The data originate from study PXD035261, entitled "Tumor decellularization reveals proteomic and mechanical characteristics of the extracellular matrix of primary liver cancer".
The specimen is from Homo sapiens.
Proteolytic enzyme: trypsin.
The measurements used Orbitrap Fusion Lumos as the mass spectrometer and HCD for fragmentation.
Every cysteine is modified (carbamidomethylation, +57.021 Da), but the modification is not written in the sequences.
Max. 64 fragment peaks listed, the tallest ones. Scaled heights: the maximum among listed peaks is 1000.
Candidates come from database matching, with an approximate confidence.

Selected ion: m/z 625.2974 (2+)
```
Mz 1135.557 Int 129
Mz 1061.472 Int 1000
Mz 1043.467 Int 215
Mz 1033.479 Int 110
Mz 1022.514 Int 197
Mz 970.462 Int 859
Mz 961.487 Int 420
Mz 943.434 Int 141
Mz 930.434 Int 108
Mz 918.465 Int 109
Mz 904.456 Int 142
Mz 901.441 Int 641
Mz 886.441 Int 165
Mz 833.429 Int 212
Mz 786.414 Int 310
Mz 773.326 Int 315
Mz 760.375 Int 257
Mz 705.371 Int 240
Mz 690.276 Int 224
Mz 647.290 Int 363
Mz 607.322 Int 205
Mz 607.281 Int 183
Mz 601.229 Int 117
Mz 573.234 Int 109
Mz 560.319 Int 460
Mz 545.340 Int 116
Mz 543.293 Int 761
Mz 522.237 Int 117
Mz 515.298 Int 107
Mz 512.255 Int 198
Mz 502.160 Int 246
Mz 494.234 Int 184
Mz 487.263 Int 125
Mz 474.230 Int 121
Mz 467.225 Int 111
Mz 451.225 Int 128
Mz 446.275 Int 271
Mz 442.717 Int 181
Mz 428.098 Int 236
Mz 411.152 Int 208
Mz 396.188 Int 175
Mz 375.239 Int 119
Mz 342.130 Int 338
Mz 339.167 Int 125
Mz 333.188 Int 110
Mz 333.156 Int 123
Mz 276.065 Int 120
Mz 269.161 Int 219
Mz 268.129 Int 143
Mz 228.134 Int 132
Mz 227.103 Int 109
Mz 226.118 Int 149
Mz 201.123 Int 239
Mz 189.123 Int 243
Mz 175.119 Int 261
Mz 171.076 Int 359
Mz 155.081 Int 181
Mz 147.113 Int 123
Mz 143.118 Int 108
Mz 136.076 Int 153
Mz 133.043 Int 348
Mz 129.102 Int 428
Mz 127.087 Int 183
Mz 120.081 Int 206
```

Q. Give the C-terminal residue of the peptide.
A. Alanine, i.e. A.

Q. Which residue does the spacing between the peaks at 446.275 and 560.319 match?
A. The peaks are 114.044 apart, matching asparagine (N) with residue mass 114.043.

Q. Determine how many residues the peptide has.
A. Peptide length = 11 residues.

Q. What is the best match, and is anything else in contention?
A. KVFANPEDCVA (prob. 0.99)

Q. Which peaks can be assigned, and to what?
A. 1061.472: b9, 543.293: b5-17, 901.441: b8, 560.319: b5, 133.043: C(cam) immonium, 342.130: internal-PED, 786.414: b7, 446.275: b4, 502.160: internal-PEDC, 189.123: y2, 690.276: y6, 1043.467: b9-18, 120.081: F immonium, 451.225: b8(2+), 333.156: internal-FAN, 375.239: b3, 522.237: b9-18(2+), 601.229: internal-PEDCV, 1033.479: a9

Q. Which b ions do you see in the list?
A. b3, b4, b5, b7, b8 and b9.

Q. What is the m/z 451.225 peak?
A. Ion b8(2+) is the peak at m/z 451.225: the first 8 residues (KVFANPED), charge 2+.

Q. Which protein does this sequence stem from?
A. Microsomal glutathione S-transferase 1 (MGST1, P10620), residues 42 to 52.

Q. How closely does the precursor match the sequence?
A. We calculate m/z 625.2977, so the error is -0.5 ppm.